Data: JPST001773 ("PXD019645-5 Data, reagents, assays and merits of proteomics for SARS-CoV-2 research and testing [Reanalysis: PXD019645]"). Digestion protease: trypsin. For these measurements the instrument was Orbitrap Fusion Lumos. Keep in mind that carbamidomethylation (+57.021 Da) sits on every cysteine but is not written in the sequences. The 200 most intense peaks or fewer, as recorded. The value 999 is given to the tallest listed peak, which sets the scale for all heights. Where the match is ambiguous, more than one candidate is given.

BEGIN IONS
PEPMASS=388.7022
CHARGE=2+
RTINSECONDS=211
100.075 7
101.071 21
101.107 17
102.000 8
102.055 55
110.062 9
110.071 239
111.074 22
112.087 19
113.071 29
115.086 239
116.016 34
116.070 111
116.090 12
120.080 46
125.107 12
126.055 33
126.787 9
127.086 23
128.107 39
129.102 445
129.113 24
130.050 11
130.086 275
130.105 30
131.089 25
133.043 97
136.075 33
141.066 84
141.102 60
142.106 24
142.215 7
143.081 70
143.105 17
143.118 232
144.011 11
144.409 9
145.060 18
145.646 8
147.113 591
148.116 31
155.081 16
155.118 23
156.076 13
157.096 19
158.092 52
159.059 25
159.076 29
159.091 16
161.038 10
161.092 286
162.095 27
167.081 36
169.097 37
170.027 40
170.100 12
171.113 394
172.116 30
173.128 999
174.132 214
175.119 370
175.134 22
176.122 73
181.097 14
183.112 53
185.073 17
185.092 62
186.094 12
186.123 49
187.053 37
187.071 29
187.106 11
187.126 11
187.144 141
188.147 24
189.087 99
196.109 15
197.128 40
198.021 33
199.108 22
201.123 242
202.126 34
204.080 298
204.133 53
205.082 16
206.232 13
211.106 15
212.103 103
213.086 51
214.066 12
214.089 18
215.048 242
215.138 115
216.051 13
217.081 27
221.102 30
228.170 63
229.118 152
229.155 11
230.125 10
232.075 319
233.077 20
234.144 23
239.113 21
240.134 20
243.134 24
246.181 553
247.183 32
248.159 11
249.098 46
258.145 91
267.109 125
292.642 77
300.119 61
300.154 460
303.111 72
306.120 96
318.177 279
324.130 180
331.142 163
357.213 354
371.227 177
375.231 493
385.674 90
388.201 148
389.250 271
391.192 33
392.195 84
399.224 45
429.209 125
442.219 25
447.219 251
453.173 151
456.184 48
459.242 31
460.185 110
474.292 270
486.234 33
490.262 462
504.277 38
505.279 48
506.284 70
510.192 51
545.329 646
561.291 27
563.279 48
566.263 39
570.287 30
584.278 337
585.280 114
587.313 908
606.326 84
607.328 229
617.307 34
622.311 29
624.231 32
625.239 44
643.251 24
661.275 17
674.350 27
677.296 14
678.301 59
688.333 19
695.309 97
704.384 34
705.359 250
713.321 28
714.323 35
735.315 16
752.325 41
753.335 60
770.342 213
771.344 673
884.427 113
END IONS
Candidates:
1) ACAVEVK (near certain)
Elemental formula: C32H57N9O11S
Monoisotopic mass: 775.3898 Da
Explained intensity: 29%
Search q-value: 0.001
Neutral mass: 775.390 Da
Order taken from the database: V4-E5
Assigned peaks: 101.107 [imm(K)], 102.055 [imm(E)], 129.102 [y1-H2O], 130.086 [y1-NH3], 131.089 [y1-NH3 iso1], 133.043 [imm(C(cam))], 147.113 [y1], 148.116 [y1 iso1], 204.080 [a2], 205.082 [a2 iso1], 214.066 [b2-H2O], 228.170 [y2-H2O], 229.155 [y2-NH3], 232.075 [b2], 233.077 [b2 iso1], 246.181 [y2], 247.183 [y2 iso1], 300.154 [internal-AVE], 303.111 [b3], 331.142 [internal-CAV], 357.213 [y3-H2O], 399.224 [internal-AVEV], 460.185 [internal-CAVE], 474.292 [y4], 545.329 [y5], 688.333 [y6-NH3], 705.359 [y6]